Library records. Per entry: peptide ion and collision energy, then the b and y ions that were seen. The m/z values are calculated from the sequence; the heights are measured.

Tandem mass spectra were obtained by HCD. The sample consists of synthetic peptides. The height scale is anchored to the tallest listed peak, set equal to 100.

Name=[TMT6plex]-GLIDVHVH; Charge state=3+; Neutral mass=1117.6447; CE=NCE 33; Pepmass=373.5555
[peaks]
• 156.077(34) <y1>
• 196.606(22) <y3^2>
• 246.140(12) <y4^2>
• 255.145(23) <y2>
• 287.192(42) <b1>
• 303.653(2) <y5^2>
• 392.204(21) <y3>
• 400.276(100) <b2>
• 491.272(5) <y4>
• 513.360(16) <b3>
• 606.299(9) <y5>
• 628.387(48) <b4>
• 727.455(3) <b5>

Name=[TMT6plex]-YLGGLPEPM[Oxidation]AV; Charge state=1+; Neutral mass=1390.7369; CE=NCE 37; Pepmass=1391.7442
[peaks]
• 336.159(5) <y3>
• 393.234(46) <b1>
• 433.212(26) <y4>
• 506.318(24) <b2>
• 563.339(26) <b3>
• 620.361(100) <b4>
• 659.307(2) <y6>
• 733.445(52) <b5>
• 830.497(3) <b6>
• 959.540(12) <b7>

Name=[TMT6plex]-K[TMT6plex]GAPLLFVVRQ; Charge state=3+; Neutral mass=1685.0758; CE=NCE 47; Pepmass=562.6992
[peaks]
• 147.076(11) <y1>
• 294.218(10) <b1^2>
• 303.178(6) <y2>
• 322.728(29) <b2^2>
• 358.247(69) <b3^2>
• 402.246(8) <y3>
• 406.773(23) <b4^2>
• 463.315(100) <b5^2>
• 501.314(8) <y4>
• 519.857(63) <b6^2>
• 587.428(9) <b1>
• 593.392(13) <b7^2>
• 642.926(1) <b8^2>
• 644.450(9) <b2>
• 648.383(14) <y5>
• 715.487(9) <b3>
• 761.467(10) <y6>
• 770.511(1) <b10^2>
• 874.551(5) <y7>
• 925.624(6) <b5>
• 971.604(12) <y8>
• 1038.708(4) <b6>
• 1099.662(5) <y10>
• 1185.776(1) <b7>

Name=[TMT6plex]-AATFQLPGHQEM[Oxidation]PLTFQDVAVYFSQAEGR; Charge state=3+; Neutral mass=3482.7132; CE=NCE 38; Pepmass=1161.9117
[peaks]
• 175.119(10) <y1>
• 232.140(19) <y2>
• 301.207(18) <b1>
• 372.244(13) <b2>
• 432.220(6) <y4>
• 473.292(24) <b3>
• 560.279(5) <y5>
• 576.822(25) <b9^2>
• 620.361(27) <b4>
• 640.851(29) <b10^2>
• 647.311(13) <y6>
• 705.372(39) <b11^2>
• 748.419(100) <b5>
• 778.890(16) <b12^2>
• 794.379(12) <y7>
• 861.503(85) <b6>
• 883.958(4) <b14^2>
• 957.442(21) <y8>
• 1015.577(15) <b8>
• 1056.511(9) <y9>
• 1127.548(19) <y10>
• 1129.559(7) <b18^2>
• 1152.636(7) <b9>
• 1226.616(17) <y11>
• 1341.643(8) <y12>
• 1409.737(5) <b11>
• 1469.702(6) <y13>
• 1616.770(6) <y14>
• 1717.818(4) <y15>

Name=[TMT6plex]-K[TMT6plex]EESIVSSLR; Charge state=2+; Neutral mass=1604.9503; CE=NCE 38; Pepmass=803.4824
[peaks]
• 175.119(100) <y1>
• 288.203(12) <y2>
• 375.235(14) <y3>
• 462.267(14) <y4>
• 523.318(59) <b5^2>
• 561.336(11) <y5>
• 572.853(57) <b6^2>
• 587.428(26) <b1>
• 616.369(56) <b7^2>
• 659.885(22) <b8^2>
• 674.420(17) <y6>
• 716.427(28) <b9^2>
• 761.452(40) <y7>
• 845.513(23) <b3>
• 890.494(37) <y8>
• 932.545(26) <b4>
• 1019.537(30) <y9>
• 1045.629(33) <b5>
• 1144.698(12) <b6>
• 1231.730(11) <b7>
• 1318.762(16) <b8>
• 1431.846(50) <b9>

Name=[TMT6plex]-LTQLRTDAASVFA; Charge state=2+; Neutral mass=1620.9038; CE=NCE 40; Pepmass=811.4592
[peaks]
• 237.123(47) <y2>
• 343.254(30) <b1>
• 444.302(16) <b2>
• 469.241(3) <y9^2>
• 471.800(5) <b6^2>
• 529.314(100) <b7^2>
• 564.832(17) <b8^2>
• 572.361(44) <b3>
• 600.351(26) <b9^2>
• 643.867(64) <b10^2>
• 685.445(24) <b4>
• 693.401(18) <b11^2>
• 766.935(5) <b12^2>
• 841.546(3) <b5>
• 1050.558(5) <y10>
• 1057.620(15) <b7>
• 1128.657(4) <b8>
• 1199.695(5) <b9>
• 1279.664(9) <y12>
• 1286.727(12) <b10>

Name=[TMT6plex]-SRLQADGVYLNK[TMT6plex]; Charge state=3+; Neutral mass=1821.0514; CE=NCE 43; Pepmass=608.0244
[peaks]
• 237.155(17) <b2^2>
• 293.697(4) <b3^2>
• 302.205(3) <y3^2>
• 317.202(4) <b1>
• 357.727(10) <b4^2>
• 376.276(45) <y1>
• 393.245(5) <b5^2>
• 450.759(100) <b6^2>
• 473.303(18) <b2>
• 479.269(47) <b7^2>
• 490.319(74) <y2>
• 528.804(23) <b8^2>
• 586.387(12) <b3>
• 603.403(34) <y3>
• 610.335(16) <b9^2>
• 666.877(1) <b10^2>
• 714.446(3) <b4>
• 766.466(18) <y4>
• 785.483(3) <b5>
• 865.534(1) <y5>
• 900.510(23) <b6>
• 922.556(6) <y6>
• 957.531(13) <b7>
• 1037.583(1) <y7>
• 1056.600(7) <b8>
• 1219.663(3) <b9>

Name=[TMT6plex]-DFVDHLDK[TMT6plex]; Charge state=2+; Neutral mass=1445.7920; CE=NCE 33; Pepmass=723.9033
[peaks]
• 345.197(33) <b1>
• 371.226(3) <y4^2>
• 376.276(85) <y1>
• 422.214(1) <b5^2>
• 428.740(2) <y5^2>
• 478.274(1) <y6^2>
• 491.303(28) <y2>
• 492.266(22) <b2>
• 536.269(1) <b7^2>
• 551.808(6) <y7^2>
• 591.334(22) <b3>
• 604.387(21) <y3>
• 706.361(100) <b4>
• 741.446(75) <y4>
• 843.420(17) <b5>
• 856.473(19) <y5>
• 955.541(7) <y6>
• 956.504(10) <b6>
• 1071.531(28) <b7>
• 1102.609(10) <y7>

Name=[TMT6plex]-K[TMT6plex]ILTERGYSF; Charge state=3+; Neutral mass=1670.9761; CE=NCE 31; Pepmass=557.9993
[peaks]
• 166.086(87) <y1>
• 253.118(100) <y2>
• 294.218(100) <b1^2>
• 350.760(97) <b2^2>
• 407.302(93) <b3^2>
• 457.826(33) <b4^2>
• 522.347(97) <b5^2>
• 587.428(10) <b1>
• 600.397(13) <b6^2>
• 628.908(7) <b7^2>
• 629.304(33) <y5>
• 710.440(23) <b8^2>
• 753.956(23) <b9^2>
• 859.394(80) <y7>
• 972.479(73) <y8>
• 1085.563(60) <y9>

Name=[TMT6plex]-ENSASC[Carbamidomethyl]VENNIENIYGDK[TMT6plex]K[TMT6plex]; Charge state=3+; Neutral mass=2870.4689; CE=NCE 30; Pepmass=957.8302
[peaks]
• 359.213(13) <b1>
• 367.270(100) <y2^2>
• 376.276(19) <y1>
• 453.295(13) <y4^2>
• 473.256(9) <b2>
• 534.826(25) <y5^2>
• 560.288(7) <b3>
• 591.368(15) <y6^2>
• 631.325(19) <b4>
• 648.390(28) <y7^2>
• 712.911(16) <y8^2>
• 718.357(15) <b5>
• 733.534(21) <y2>
• 769.453(12) <y9^2>
• 826.475(8) <y10^2>
• 848.561(5) <y3>
• 878.388(23) <b6>
• 883.496(20) <y11^2>
• 905.582(38) <y4>
• 977.456(31) <b7>
• 997.552(8) <y13^2>
• 1068.645(68) <y5>
• 1077.567(7) <y14^2>
• 1106.499(31) <b8>
• 1121.083(16) <y15^2>
• 1156.601(6) <y16^2>
• 1200.117(8) <y17^2>
• 1220.542(14) <b9>
• 1248.607(13) <b18^2>
• 1257.139(11) <y18^2>
• 1295.772(19) <y7>
• 1334.584(20) <b10>
• 1424.815(28) <y8>
• 1447.668(10) <b11>
• 1576.711(10) <b12>
• 1690.754(5) <b13>

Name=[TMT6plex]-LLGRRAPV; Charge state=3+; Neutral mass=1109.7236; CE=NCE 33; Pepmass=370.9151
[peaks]
• 215.139(95) <y2>
• 286.176(5) <y3>
• 328.204(5) <y6^2>
• 335.234(15) <b4^2>
• 343.254(100) <b1>
• 384.746(20) <y7^2>
• 413.285(15) <b5^2>
• 442.277(15) <y4>
• 456.338(10) <b2>

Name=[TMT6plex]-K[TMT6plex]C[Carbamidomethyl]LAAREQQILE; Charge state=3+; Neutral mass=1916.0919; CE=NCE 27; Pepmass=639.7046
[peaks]
• 148.060(40) <y1>
• 261.145(76) <y2>
• 294.218(12) <b1^2>
• 374.229(16) <y3>
• 430.775(20) <b3^2>
• 466.294(16) <b4^2>
• 501.812(8) <b5^2>
• 579.863(4) <b6^2>
• 644.384(12) <b7^2>
• 708.413(20) <b8^2>
• 772.443(88) <b9^2>
• 828.985(100) <b10^2>
• 885.527(28) <b11^2>
• 986.527(4) <y8>
• 1057.564(8) <y9>

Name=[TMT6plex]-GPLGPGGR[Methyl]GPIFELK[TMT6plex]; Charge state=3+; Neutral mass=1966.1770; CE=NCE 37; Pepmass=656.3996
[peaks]
• 287.192(86) <b1>
• 376.276(94) <y1>
• 384.244(5) <b2>
• 468.285(47) <b8^2>
• 489.360(89) <y2>
• 496.796(19) <b9^2>
• 497.328(50) <b3>
• 516.818(5) <y7^2>
• 554.350(78) <b4>
• 601.877(11) <y8^2>
• 618.402(61) <y3>
• 630.387(5) <y9^2>
• 651.403(20) <b5>
• 658.898(3) <y10^2>
• 675.398(8) <b12^2>
• 707.424(25) <y11^2>
• 708.424(28) <b6>
• 735.935(37) <y12^2>
• 739.919(42) <b13^2>
• 765.471(100) <y4>
• 792.477(7) <y13^2>
• 796.462(15) <b14^2>
• 841.004(47) <y14^2>
• 975.608(26) <y6>
• 1032.629(32) <y7>

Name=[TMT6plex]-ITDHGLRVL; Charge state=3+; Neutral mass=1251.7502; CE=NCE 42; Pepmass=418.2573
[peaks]
• 132.102(5) <y1>
• 231.170(8) <y2>
• 343.254(46) <b1>
• 347.722(8) <y6^2>
• 348.698(19) <b4^2>
• 377.208(14) <b5^2>
• 387.271(16) <y3>
• 444.302(57) <b2>
• 500.355(11) <y4>
• 557.377(70) <y5>
• 559.329(100) <b3>
• 561.335(3) <b8^2>
• 694.436(11) <y6>